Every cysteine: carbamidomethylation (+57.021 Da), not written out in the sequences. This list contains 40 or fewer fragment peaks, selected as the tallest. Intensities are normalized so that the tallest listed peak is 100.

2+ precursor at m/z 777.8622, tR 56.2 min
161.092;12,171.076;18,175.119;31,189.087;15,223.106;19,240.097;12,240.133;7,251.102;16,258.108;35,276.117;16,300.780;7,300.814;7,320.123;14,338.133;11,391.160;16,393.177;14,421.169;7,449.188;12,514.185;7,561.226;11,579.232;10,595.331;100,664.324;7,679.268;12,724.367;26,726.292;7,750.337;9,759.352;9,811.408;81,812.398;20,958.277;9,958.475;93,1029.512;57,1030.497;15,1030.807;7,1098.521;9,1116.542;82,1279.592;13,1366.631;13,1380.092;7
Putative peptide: TSSYSAFSEPSHVR
Probability correct: 99%
Competing matches: n/a
PTMs: none
Share of listed intensity explained: 79%
Backbone bonds with an ion: 9 of 13
Residues the ladder does not order: T1-S2, P10-V13
Fragment annotation: [(161.092, "a2"), (171.076, "b2-H2O"), (175.119, "y1"), (189.087, "b2"), (223.106, "SY-CO internal"), (251.102, "SY internal"), (258.108, "b3-H2O"), (276.117, "b3"), (320.123, "SSY-H2O internal"), (338.133, "SSY internal"), (393.177, "SAFS internal"), (421.169, "b4-H2O"), (579.232, "b6-H2O"), (595.331, "y5"), (724.367, "y6"), (811.408, "y7"), (958.475, "y8"), (1029.512, "y9"), (1098.521, "y10-H2O"), (1116.542, "y10"), (1279.592, "y11"), (1366.631, "y12")]

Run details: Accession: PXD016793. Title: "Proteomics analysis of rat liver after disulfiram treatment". Sample source (organism): Rattus norvegicus. Protease used: trypsin. How were the spectra acquired? On Q Exactive, using HCD.